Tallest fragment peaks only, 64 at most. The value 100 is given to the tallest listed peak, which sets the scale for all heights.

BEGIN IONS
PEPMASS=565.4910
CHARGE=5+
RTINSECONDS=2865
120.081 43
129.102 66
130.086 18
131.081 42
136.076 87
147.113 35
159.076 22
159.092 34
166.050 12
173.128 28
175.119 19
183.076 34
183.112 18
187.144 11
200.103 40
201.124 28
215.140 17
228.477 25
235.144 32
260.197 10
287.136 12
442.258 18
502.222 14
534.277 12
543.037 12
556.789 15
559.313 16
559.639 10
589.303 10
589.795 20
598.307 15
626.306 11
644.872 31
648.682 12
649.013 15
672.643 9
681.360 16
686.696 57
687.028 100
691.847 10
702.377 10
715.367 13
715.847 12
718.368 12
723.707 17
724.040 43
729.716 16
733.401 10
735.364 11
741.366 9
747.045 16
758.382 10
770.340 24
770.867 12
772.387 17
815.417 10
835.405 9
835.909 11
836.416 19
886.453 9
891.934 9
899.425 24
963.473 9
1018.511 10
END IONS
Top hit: SAQVAQSLLKEEASWQQSHHQFRK [90%]
Chemical formula: C123H191N39O38; Error: -0.9 ppm; Bond coverage: 8 of 23; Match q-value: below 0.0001; Protein: Midasin (MDN1, Q9NU22); Location: 3361-3384; Residues the ladder does not order: S1-A2, V4-Q6, S7-L9, E11-W15, Q17-R23
Peak identities:
  147.113 y1
  534.277 y8^2
  598.307 y9^2
  899.425 y14^2
  963.473 y15^2
  747.045 y18^3
  159.076 b2
  287.136 b3
  129.102 y1-18
  130.086 y1-17
  589.303 y9-18^2
  589.795 y9-17^2
  131.081 a2
  120.081 imm F
  159.092 imm W

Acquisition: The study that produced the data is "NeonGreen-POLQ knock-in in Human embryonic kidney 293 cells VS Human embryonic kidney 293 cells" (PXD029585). Species: Homo sapiens. Sample conditions: strain: HEK-293T; material: nuclear extract; extract: mNeonGreen-Trap immunoprecipitation. enzyme=trypsin. Instrument: Orbitrap Exploris 480, HCD.